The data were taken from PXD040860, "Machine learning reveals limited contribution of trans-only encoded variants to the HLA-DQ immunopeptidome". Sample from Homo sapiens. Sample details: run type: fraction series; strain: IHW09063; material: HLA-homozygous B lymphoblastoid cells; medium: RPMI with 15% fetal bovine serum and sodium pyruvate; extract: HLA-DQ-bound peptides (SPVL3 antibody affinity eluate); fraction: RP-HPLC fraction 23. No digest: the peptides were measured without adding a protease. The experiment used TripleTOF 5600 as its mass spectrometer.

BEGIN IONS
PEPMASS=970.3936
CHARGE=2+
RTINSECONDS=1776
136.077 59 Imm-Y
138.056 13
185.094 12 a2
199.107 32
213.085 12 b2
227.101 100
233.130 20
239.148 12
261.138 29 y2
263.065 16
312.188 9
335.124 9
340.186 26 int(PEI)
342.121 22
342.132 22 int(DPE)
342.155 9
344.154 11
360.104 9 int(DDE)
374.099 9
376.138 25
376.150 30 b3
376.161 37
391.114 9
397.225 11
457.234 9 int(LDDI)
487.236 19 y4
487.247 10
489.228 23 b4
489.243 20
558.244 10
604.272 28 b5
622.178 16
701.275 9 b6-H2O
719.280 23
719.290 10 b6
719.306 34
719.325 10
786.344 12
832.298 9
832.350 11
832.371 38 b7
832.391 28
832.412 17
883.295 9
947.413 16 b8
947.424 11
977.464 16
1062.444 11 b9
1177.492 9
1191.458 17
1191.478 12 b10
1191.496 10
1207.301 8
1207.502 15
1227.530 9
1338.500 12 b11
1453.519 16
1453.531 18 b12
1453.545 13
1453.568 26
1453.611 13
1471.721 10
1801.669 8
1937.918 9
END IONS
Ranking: {"DPYLDDIDDEM[+15.9949]DPEIE": "confident, 99%"}
PTMs: oxidation on M11
Formula: C81H118N16O37S
Calculated mass: 1938.7565 Da
Explained intensity: 35%
Backbone bonds with an ion: 12 of 15
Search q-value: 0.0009
From protein: Polyadenylate-binding protein-interacting protein 1 (PAIP1, Q9H074)
Position in protein: 448-463
Residues whose order the peaks leave open: D1-P2, P13-E14, I15-E16